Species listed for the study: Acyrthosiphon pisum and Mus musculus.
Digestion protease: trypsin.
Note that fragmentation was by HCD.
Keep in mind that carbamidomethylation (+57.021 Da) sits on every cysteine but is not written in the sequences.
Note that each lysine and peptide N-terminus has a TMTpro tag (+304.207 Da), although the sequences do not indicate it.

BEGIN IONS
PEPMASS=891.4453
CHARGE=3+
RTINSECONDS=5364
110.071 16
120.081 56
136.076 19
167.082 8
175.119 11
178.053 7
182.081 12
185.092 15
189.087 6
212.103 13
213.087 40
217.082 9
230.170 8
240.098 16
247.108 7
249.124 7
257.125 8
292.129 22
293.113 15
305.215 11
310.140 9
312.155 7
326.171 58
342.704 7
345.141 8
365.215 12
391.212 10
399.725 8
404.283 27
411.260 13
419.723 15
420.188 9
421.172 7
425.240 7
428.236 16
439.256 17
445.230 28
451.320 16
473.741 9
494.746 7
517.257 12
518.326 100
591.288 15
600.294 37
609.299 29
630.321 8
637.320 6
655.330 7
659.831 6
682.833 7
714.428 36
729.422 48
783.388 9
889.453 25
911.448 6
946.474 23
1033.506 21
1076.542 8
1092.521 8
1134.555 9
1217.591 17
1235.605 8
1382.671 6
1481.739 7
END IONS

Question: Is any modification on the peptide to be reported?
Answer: None to report.

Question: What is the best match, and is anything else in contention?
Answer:
1. VNPNCGSTTFVVPDLISEQQY (99%)

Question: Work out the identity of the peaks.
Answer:
120.081	F immonium
136.076	Y immonium
182.081	y1
292.129	y2-H2O
293.113	y2-NH3
305.215	intact tag
310.140	y2
312.155	internal VPD
326.171	internal PDL
345.141	internal SEQ
404.283	b1
420.188	y3-H2O
421.172	y3-NH3
425.240	internal VPDL
439.256	internal PDLI
518.326	b2
655.330	internal PDLISE
729.422	b4
889.453	b5
946.474	b6
1033.506	b7
1092.521	y9
1134.555	b8
1217.591	b9-H2O
1235.605	b9
1382.671	b10
1481.739	b11

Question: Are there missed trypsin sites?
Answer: No site was missed.

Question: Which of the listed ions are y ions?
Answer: y1, y2 and y9.

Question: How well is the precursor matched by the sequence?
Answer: The calculated value is m/z 891.4448, and the resulting error is +0.6 ppm.

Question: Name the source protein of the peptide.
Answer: Titin (Ttn, A2ASS6, Mus musculus), residues 17750 to 17770.